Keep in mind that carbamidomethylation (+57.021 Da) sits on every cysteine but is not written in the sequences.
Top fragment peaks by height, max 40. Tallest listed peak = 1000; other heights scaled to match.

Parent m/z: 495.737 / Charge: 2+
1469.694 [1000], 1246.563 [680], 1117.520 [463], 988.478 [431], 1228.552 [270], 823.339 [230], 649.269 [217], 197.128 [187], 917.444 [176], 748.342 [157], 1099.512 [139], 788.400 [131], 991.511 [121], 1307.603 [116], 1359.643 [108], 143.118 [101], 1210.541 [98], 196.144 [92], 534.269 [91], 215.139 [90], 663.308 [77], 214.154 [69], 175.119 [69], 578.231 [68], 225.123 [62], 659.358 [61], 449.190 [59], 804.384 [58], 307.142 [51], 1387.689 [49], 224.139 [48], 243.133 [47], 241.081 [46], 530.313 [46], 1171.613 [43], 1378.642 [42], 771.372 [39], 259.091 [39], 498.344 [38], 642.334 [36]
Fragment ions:
y1 +R: 175.119
y4 +CGG: 449.190
y5 +E: 578.231
y6 +A: 649.269
y7 +V: 748.342
b2 +EL: 243.133
b2-18: 225.123
a2: 215.139
Shortlist:
* ELVAECGGR, probability 90%
Mods: only the fixed ones; Calculated monoisotopic mass: 989.4600 Da; Bonds covered: 5 of 8; From protein: GTPase IMAP family member 1 (GIMAP1, Q8WWP7); Measured neutral mass: 989.459 Da

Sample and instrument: Species sampled: Homo sapiens. Experimental condition: material: kidney glomeruli (laser-microdissected, FFPE biopsy); clinical group: membranous nephropathy. Proteins were cut into peptides with trypsin. MS used: Q Exactive.